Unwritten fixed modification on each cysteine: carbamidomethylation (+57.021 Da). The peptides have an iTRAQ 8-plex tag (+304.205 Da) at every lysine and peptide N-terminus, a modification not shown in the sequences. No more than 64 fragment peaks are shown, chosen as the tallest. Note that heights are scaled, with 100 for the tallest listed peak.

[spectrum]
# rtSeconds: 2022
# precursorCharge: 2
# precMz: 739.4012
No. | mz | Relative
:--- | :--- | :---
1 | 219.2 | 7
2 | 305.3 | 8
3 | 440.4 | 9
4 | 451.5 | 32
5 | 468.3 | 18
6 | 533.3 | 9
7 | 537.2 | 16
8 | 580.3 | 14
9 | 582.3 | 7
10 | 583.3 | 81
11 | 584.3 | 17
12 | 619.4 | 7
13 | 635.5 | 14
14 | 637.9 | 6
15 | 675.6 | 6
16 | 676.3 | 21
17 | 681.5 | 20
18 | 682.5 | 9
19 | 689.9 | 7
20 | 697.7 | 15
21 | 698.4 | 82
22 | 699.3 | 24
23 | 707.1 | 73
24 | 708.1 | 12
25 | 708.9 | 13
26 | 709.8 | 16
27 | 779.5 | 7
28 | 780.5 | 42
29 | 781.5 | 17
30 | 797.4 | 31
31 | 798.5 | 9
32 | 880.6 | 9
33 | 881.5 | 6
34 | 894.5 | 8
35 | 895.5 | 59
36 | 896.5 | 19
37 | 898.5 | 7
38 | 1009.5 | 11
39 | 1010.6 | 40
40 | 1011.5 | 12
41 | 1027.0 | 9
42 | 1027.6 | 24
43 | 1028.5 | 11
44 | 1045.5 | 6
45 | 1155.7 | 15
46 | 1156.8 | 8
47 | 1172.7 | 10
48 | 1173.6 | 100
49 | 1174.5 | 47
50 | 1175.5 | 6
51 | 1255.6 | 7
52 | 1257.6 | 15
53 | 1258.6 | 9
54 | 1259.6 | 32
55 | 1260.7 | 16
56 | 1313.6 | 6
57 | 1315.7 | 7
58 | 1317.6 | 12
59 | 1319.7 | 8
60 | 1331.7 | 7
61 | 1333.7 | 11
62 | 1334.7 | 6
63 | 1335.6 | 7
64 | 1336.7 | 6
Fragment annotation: 451.5 is y1, 580.3 is y2, 681.5 is y3, 780.5 is y4, 895.5 is y5, 1010.6 is y6, 468.3 is b1, 583.3 is b2, 698.4 is b3, 797.4 is b4, 898.5 is b5, 1027.6 is b6, 779.5 is b4-18, 1009.5 is b6-18, 440.4 is a1, 584.3 is b2 isotope, 682.5 is y3 isotope, 699.3 is b3 isotope, 781.5 is y4 isotope, 798.5 is b4 isotope, 896.5 is y5 isotope, 1011.5 is y6 isotope, 1028.5 is b6 isotope
Assignment: YDDVTEK
How sure: 99%
Elemental formula: C51[13C]14H104N14[15N]2O22 | Monoisotopic mass: 1476.7921 Da | Precursor error: -2.9 ppm | Backbone bonds with an ion: 6 of 6 | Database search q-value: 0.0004 | Source protein: B-cell receptor-associated protein (Bcap31, A0A0G2JXK2) | Measured neutral mass: 1476.788 Da

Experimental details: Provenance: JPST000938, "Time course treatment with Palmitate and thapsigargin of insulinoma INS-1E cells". Taxon: Rattus rattus. Recorded for this sample: material: INS-1E insulinoma cells; strain: INS-1E. The proteins were cleaved with trypsin. The spectra come from LTQ Orbitrap Velos, and fragmentation was by CID. Fragment tolerance: 0.5 m/z.